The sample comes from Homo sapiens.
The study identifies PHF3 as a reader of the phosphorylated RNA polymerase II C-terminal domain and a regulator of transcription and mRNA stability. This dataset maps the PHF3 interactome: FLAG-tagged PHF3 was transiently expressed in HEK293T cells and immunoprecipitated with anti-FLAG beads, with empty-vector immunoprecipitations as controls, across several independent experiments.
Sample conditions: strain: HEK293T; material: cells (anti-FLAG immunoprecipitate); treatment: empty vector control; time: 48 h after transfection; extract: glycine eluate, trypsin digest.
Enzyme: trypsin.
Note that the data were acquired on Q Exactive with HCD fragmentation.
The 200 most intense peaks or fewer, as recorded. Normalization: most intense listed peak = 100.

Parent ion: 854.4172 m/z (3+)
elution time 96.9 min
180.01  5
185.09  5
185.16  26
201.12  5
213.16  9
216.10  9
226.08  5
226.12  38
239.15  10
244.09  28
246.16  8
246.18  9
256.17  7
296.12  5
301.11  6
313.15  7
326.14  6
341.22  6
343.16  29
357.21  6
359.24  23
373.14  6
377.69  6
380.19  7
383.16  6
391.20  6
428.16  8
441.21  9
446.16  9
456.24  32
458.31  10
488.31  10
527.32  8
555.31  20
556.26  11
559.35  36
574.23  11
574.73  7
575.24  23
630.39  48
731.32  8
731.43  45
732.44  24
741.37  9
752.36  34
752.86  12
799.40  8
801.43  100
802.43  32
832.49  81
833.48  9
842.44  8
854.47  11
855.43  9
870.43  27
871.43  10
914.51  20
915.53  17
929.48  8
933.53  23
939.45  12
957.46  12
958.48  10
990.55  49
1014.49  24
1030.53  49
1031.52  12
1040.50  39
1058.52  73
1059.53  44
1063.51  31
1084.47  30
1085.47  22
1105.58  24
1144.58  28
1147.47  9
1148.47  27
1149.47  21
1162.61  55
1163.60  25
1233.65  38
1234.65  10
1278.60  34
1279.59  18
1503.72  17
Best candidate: VRPSTGNSASTPQSQC(+45.99)LPSEIEVK (prob. 0.90)
PTMs: methylthio (MMTS) blocking on C16; Elemental formula: C105H177N31O39S2; Theoretical neutral mass: 2560.2261 Da; Bonds covered: 11 of 23; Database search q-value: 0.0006; Protein: Anaphase-promoting complex subunit 7 (ANAPC7, Q9UJX3); Position in protein: 82-105; Measured neutral mass: 2560.230 Da
Explained peaks:
801.43,y7
1058.52,b11
1059.53,b11 M+1
1040.50,b11-H2O
1278.60,y11
752.36,y13++
802.43,y7 M+1
1063.51,y9
343.16,int. PSTG
870.43,b9
914.51,y8
1503.72,y13
939.45,b10-H2O
957.46,b10
752.86,y13++ M+1
556.26,int. PSEIE
488.31,y4
871.43,b9 M+1
239.15,b2-NH3
246.18,y2
441.21,int. PQSQ
799.40,b8
313.15,int. PQS
256.17,b2
391.20,b8-H2O++
357.21,y3-H2O